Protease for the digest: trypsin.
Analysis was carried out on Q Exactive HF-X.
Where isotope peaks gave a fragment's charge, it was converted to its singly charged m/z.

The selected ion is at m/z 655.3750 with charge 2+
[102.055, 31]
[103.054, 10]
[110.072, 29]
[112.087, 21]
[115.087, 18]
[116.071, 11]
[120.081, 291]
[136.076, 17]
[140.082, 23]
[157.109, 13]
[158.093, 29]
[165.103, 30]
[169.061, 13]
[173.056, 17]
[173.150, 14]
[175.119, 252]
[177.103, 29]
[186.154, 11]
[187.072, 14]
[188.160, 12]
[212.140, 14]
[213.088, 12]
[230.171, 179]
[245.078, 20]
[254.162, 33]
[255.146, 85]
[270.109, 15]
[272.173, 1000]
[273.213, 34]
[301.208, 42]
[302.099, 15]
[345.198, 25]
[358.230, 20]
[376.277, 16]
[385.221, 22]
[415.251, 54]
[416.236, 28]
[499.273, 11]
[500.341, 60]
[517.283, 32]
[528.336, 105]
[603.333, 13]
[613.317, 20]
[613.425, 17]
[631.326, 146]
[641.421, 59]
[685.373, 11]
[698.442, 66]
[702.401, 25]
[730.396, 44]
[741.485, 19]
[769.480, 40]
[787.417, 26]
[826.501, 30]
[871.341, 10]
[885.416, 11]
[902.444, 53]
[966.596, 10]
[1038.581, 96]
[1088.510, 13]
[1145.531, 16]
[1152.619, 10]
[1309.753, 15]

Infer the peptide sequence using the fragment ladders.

Neutral precursor mass: 1308.735 Da, from m/z 655.3750 at charge 2+.

Beginning at a proton (1.007), read the b ions from the N-terminus:
b1 301.208: +300.201 = A with the terminal +229.16
b2 358.230: +57.022 = G
b3 415.251: +57.021 = G
b4 528.336: +113.085 = L/I
b5 641.421: +113.085 = L/I
b6 698.442: +57.021 = G
b7 769.480: +71.038 = A
b8 826.501: +57.021 = G
b10 1038.581: +212.080 = tentatively D + P, order unknown
MH+ - H2O - last b ion: 253.15 = tentatively P + R, order unknown

What the steps support is [+229.1629]-AGGLLGAG[212.080 Da][253.15 Da]; they leave the rest open. Any L could be I.

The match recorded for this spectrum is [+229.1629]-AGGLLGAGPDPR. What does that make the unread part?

PD accounts for the 212.080 gap (calc. 212.080).
PR accounts for the 253.15 gap (calc. 253.154).
Its calculated mass is 1308.735 Da, and the precursor gives 1308.735.

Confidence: 0.99
Fragment annotation: 175.119: y(1), 272.173: y(2), 301.208: b(1), 358.230: b(2), 415.251: b(3), 528.336: b(4), 641.421: b(5), 698.442: b(6), 769.480: b(7), 826.501: b(8), 1038.581: b(10), 157.109: y(1)-H2O, 158.093: y(1)-NH3, 254.162: y(2)-H2O, 255.146: y(2)-NH3, 273.213: a(1), 500.341: a(4), 613.425: a(5), 741.485: a(7), 1309.753: precursor, 213.088: int PD, 270.109: int GPD, 112.087: imm R-NH3, 230.171: tag ion